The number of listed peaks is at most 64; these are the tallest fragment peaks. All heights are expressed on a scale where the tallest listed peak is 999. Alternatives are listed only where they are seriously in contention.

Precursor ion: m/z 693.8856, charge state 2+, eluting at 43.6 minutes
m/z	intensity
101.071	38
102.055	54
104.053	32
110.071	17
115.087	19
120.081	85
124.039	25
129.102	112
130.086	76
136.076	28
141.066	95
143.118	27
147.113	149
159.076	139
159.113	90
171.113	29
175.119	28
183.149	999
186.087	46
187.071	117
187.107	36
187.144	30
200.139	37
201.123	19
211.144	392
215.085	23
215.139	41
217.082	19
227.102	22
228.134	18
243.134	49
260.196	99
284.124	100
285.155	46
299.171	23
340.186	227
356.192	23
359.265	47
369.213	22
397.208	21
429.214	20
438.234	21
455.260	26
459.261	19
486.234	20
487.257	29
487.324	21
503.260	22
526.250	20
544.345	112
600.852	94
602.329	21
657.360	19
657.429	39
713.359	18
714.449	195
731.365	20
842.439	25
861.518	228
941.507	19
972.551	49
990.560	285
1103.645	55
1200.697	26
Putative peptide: GEPIEFGLGQVIK, high, 99%
Modifications: none; Chemical formula: C64H103N15O19; Theoretical neutral mass: 1385.7555 Da; Precursor mass error: +0.9 ppm; Explained intensity: 52%; Cleavages seen: 11 of 12; Measured neutral mass: 1385.757 Da; Order not shown by the fragments: G1-E2
Ions assigned:
101.071	38	immonium Q
102.055	54	immonium E
104.053	32	?
110.071	17	?
115.087	19	?
120.081	85	immonium F
124.039	25	?
129.102	112	y1-H2O
130.086	76	y1-NH3
136.076	28	?
141.066	95	?
143.118	27	?
147.113	149	y1
159.076	139	a2
159.113	90	?
171.113	29	?
175.119	28	?
183.149	999	?
186.087	46	?
187.071	117	b2
187.107	36	?
187.144	30	?
200.139	37	?
201.123	19	?
211.144	392	?
215.085	23	?
215.139	41	?
217.082	19	?
227.102	22	?
228.134	18	int(GLG)
243.134	49	?
260.196	99	y2
284.124	100	b3
285.155	46	int(GQV)
299.171	23	int(LGQ)
340.186	227	int(EPI)
356.192	23	int(GLGQ)
359.265	47	y3
369.213	22	a4
397.208	21	b4
429.214	20	?
438.234	21	?
455.260	26	?
459.261	19	?
486.234	20	?
487.257	29	int(PIEF)
487.324	21	y4
503.260	22	?
526.250	20	b5
544.345	112	y5
600.852	94	y11^2
602.329	21	?
657.360	19	int(PIEFGL)
657.429	39	y6
713.359	18	?
714.449	195	y7
731.365	20	?
842.439	25	?
861.518	228	y8
941.507	19	?
972.551	49	y9-H2O
990.560	285	y9
1103.645	55	y10
1200.697	26	y11

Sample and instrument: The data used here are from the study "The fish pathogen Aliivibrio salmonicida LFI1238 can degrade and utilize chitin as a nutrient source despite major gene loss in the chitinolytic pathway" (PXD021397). Sample organism: Aliivibrio salmonicida LFI1238. Recorded for this sample: strain: LFI1238; medium: minimal medium with 1% beta-chitin as sole carbon source; time: mid-exponential phase. Proteolytic enzyme: trypsin. Spectra were recorded on Q Exactive using HCD fragmentation.